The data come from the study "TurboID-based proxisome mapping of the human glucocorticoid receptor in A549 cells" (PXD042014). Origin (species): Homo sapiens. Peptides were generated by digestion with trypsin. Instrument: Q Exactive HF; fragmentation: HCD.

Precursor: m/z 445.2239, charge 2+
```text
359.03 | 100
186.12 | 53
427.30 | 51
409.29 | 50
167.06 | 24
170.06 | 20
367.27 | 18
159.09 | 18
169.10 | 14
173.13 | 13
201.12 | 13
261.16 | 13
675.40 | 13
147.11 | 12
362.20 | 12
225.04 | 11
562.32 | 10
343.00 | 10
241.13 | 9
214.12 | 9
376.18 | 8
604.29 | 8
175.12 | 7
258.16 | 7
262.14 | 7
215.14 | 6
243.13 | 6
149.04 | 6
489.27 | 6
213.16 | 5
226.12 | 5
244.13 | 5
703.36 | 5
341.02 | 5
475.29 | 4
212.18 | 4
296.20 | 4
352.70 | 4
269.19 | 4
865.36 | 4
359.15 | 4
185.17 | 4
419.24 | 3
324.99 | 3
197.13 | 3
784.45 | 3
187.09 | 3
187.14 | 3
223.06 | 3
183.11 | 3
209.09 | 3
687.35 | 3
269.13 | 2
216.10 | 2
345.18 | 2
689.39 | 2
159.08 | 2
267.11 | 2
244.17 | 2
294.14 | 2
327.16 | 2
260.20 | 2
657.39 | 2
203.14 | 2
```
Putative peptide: WVDINDK - fairly high
Modifications: none
Elemental formula: C40H60N10O13
Monoisotopic mass: 888.4341 Da
Error: -1.0 ppm
Bonds covered: 6 of 6
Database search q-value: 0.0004
Source protein: ADP-ribose pyrophosphatase, mitochondrial (NUDT9, Q9BW91)
Residues: 311-317
Organism: Homo sapiens
Precursor neutral mass: 888.433 Da
Ions assigned:
159.09	immonium W
147.11	y1
376.18	y3
604.29	y5
258.16	a2
262.14	y2
489.27	y4
244.13	y2-H2O
703.36	y6
359.15	y3-NH3